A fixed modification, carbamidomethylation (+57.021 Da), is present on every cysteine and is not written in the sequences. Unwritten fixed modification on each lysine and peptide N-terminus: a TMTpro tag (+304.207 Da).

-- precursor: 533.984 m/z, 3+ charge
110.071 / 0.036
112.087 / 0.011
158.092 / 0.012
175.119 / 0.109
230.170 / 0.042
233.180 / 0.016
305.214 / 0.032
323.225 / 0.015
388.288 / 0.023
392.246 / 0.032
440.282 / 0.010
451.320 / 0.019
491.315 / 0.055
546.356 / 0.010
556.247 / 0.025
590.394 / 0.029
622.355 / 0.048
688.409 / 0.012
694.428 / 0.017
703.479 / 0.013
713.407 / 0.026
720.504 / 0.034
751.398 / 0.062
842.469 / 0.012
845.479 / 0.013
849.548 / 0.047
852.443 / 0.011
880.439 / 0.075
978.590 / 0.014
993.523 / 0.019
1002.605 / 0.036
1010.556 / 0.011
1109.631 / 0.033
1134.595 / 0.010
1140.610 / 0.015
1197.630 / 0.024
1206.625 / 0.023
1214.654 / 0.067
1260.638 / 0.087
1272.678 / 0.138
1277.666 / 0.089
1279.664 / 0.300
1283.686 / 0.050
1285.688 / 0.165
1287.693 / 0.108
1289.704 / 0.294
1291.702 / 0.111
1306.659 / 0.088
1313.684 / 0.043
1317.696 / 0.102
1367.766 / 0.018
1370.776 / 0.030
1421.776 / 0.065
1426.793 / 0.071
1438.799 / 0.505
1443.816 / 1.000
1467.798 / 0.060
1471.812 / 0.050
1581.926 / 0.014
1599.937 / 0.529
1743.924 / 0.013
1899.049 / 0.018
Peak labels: y1 (175.119) | y3 (720.504) | y4 (849.548) | y5 (978.590) | y6 (1109.631) | b1 (392.246) | b2 (491.315) | b3 (622.355) | b4 (751.398) | b5 (880.439) | b6 (993.523) | y1-NH3 (158.092) | y2-NH3 (590.394) | y3-NH3 (703.479) | a5 (852.443) | precursor (1599.937) | immonium R-NH3 (112.087) | cleaved tag (305.214)
Peptide candidates:
  SVMEELKR: 0.90
Chemical formula: C57[13C]14H124N14[15N]4O20S
Theoretical neutral mass: 1598.9311 Da
Precursor neutral mass: 1598.930 Da
Order not shown by the fragments: none

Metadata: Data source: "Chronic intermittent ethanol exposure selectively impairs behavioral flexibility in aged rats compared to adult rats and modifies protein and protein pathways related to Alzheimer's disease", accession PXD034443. Taxon: Rattus norvegicus. Experimental condition: material: hippocampus; time: young adult (8 weeks old at start); tmt mix: ethanol gavage and water gavage rats; fraction: 7. Cleavage enzyme: trypsin. For these measurements the instrument was Q Exactive HF.